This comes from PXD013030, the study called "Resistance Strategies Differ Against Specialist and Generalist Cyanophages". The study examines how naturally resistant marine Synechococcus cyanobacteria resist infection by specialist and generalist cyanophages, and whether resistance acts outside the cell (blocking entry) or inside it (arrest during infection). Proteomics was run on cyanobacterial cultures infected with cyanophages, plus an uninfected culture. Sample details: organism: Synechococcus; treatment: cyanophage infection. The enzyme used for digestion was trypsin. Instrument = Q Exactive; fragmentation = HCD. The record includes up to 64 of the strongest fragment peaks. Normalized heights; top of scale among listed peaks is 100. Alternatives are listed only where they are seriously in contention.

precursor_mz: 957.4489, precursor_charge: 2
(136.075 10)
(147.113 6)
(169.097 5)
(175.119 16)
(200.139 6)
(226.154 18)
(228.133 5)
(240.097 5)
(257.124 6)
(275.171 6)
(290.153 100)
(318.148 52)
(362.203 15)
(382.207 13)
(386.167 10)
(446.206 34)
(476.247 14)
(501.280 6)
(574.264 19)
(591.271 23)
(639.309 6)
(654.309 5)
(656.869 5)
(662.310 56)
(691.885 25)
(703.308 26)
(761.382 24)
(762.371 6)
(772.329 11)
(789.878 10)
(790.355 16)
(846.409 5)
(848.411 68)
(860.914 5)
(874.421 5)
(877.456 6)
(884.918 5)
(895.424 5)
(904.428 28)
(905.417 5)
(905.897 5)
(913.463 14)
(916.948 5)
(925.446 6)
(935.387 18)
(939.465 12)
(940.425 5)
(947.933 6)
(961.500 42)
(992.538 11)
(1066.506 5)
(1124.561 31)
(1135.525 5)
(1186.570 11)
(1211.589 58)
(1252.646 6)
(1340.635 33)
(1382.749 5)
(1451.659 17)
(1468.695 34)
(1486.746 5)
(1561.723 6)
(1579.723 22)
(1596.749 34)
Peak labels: y1 +K = 147.113; y3 +GA = 275.171; y4 +S = 362.203; y5 +N = 476.247; y6 +D = 591.271; y7 +A = 662.310; y8 +V = 761.382; y9 +S = 848.411; y10 +L = 961.500; y11 +Y = 1124.561; y12 +S = 1211.589; y13 +E = 1340.635; y14 +Q = 1468.695; y15 +Q = 1596.749; b2 +(cam)-M(ox)I = 318.148; b3 +Q = 446.206; b4 +Q = 574.264; b5 +E = 703.308; y2-H2O = 200.139; y14-NH3 = 1451.659; y15-NH3 = 1579.723; y15-H2O(2+) = 789.878; y16-H2O(2+) = 846.409; b3-CH4SO = 382.207; b5-CH4SO = 639.309; b6-H2O = 772.329; b7-H2O = 935.387; a2 = 290.153; p-CH4SO(2+) = 925.446; internal-QQ = 257.124; internal-QQE = 386.167; Imm-Y = 136.075
Hits:
  (cam)-M(ox)IQQESYLSVADNSGAK: likely